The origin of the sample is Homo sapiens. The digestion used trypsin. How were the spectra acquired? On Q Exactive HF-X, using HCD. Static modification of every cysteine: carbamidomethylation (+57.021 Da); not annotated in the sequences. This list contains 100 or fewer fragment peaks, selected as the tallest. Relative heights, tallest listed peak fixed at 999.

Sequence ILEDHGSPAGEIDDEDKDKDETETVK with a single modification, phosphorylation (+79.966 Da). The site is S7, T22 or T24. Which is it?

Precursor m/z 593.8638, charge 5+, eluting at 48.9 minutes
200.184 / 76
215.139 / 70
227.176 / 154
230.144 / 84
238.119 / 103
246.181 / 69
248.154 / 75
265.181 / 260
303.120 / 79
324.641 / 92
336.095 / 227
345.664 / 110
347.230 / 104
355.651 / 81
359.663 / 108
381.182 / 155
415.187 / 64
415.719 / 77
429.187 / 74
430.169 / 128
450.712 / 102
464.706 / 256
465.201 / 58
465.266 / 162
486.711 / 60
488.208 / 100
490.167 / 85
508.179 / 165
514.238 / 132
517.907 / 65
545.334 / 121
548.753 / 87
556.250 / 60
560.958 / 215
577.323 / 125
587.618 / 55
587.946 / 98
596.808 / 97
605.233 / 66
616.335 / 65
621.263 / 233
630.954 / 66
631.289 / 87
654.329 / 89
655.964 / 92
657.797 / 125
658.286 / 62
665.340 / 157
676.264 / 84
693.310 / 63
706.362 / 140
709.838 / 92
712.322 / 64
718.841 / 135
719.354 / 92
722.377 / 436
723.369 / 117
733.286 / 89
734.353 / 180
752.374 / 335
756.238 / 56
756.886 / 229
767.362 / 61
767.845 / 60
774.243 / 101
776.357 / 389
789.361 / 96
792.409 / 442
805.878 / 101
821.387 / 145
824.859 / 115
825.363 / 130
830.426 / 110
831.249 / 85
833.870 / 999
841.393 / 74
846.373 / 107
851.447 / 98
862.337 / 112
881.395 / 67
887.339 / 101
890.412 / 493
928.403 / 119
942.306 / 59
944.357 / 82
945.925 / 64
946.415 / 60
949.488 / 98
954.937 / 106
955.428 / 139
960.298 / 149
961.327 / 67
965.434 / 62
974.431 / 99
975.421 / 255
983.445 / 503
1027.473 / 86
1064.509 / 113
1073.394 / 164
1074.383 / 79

The modification must be on S7, not on T22, to fit y14(2+) at 833.870, y15(2+) at 890.412 and y17(2+) at 983.445. For y14(2+) at 833.870, y15(2+) at 890.412 and y17(2+) at 983.445, S7 gives a match and placement on T24 gives none. S7 carries the modification: ILEDHGS[Phospho]PAGEIDDEDKDKDETETVK.

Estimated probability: 0.99
Fragment assignments: 246.181 is y2, 347.230 is y3, 577.323 is y5, 706.362 is y6, 821.387 is y7, 949.488 is y8, 1064.509 is y9, 596.808 is y10(2+), 654.329 is y11(2+), 718.841 is y12(2+), 776.357 is y13(2+), 517.907 is y13(3+), 833.870 is y14(2+), 556.250 is y14(3+), 890.412 is y15(2+), 954.937 is y16(2+), 983.445 is y17(2+), 655.964 is y17(3+), 227.176 is b2, 887.339 is b16(2+), 709.838 is y12-H2O(2+), 767.362 is y13-H2O(2+), 767.845 is y13-NH3(2+), 824.859 is y14-H2O(2+), 825.363 is y14-NH3(2+), 881.395 is y15-H2O(2+), 945.925 is y16-H2O(2+), 946.415 is y16-NH3(2+), 974.431 is y17-H2O(2+), 734.353 is b7-H3PO4, 336.095 is int S[Phospho]PA